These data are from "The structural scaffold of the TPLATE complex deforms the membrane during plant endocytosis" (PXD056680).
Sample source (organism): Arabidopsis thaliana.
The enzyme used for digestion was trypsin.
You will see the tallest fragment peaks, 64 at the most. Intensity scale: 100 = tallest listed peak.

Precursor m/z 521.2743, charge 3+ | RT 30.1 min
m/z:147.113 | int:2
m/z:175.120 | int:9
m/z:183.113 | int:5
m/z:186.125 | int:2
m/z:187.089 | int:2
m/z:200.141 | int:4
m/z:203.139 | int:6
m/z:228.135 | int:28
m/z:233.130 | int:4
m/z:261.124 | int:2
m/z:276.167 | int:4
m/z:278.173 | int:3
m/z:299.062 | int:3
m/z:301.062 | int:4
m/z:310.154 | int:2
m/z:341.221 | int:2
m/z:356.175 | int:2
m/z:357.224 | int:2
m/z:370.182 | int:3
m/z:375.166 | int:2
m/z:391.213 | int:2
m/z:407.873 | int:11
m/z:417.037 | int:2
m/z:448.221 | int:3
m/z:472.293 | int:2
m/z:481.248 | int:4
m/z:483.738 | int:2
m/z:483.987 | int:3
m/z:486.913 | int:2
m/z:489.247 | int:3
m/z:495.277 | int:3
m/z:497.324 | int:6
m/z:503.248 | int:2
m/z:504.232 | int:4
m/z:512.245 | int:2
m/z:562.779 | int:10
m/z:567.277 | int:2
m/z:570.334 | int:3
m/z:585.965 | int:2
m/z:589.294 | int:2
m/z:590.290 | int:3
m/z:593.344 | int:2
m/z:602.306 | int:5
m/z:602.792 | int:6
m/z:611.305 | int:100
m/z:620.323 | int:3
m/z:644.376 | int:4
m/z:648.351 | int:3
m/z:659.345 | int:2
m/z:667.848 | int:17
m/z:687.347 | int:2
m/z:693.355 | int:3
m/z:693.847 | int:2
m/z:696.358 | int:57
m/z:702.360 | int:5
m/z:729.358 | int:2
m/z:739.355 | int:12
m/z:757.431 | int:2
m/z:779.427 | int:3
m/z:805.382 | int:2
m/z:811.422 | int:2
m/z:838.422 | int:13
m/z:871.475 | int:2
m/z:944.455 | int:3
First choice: (cam)-LGLPYNTTAENRR
Match probability: 85%
Other contenders: none of these (prob. 15%)
Theoretical neutral mass: 1560.8009 Da; Mass error: +0.1 ppm; Explained intensity: 65%; Bonds covered: 6 of 12; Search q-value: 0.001; Order taken from the database: N6-R12
Peak identities: 175.120 [y1] | 200.141 [a2] | 228.135 [b2] | 233.130 [int. PY-CO] | 261.124 [int. PY] | 341.221 [b3] | 375.166 [int. PYN] | 407.873 [y10+++] | 481.248 [y8++] | 562.779 [y9++] | 602.306 [y10-H2O++] | 602.792 [y10-NH3++] | 611.305 [y10++] | 667.848 [y11++] | 687.347 [y12-H2O++] | 696.358 [y12++] | 944.455 [y8-NH3]